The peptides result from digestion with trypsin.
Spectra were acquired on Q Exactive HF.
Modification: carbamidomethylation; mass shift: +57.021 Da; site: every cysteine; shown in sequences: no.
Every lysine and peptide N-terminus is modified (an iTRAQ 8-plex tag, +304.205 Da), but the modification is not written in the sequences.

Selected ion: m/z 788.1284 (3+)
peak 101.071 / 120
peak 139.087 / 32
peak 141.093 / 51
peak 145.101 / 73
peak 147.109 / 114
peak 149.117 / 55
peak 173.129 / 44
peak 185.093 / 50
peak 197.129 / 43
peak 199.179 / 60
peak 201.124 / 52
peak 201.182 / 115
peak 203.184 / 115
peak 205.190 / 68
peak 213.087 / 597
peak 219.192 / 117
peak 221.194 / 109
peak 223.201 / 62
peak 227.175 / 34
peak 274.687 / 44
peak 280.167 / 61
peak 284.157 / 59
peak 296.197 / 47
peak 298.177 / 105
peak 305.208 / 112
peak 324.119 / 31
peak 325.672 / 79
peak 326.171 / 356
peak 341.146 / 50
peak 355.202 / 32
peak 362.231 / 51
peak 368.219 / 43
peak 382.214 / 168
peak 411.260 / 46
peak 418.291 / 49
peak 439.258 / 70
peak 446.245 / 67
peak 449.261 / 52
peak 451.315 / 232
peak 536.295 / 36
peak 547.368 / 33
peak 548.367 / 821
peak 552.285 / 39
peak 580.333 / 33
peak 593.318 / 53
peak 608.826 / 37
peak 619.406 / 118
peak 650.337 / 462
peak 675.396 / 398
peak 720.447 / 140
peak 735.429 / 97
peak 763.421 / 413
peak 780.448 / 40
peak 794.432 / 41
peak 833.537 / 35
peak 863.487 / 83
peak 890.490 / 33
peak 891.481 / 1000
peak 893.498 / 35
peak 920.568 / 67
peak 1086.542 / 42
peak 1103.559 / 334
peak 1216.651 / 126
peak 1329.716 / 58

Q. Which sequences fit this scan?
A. GSSGGIQPDLLISLTAPK
Estimated confidence: 0.99
Lower-ranked matches: none

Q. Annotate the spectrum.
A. b7+ at 891.481; y2+ at 548.367; internal PD at 213.087; b5+ at 650.337; b6+ at 763.421; internal PDL at 326.171; b9+ at 1103.559; y1+ at 451.315; y4+ at 720.447; b10+ at 1216.651; immonium Q at 101.071; y3+ at 619.406; intact tag at 305.208; a6+ at 735.429; a7+ at 863.487; y6+ at 920.568; internal LL-CO at 199.179; b11+ at 1329.716; b4+ at 593.318; b2+ at 449.261; internal IS at 201.124; b1+ at 362.231; internal QPD at 341.146; internal PD-CO at 185.093; y2++ at 274.687; internal IS-CO at 173.129; b9-NH3+ at 1086.542; b3+ at 536.295; y5+ at 833.537; internal LL at 227.175

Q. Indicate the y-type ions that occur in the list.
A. y1, y2, y3, y4, y5 and y6.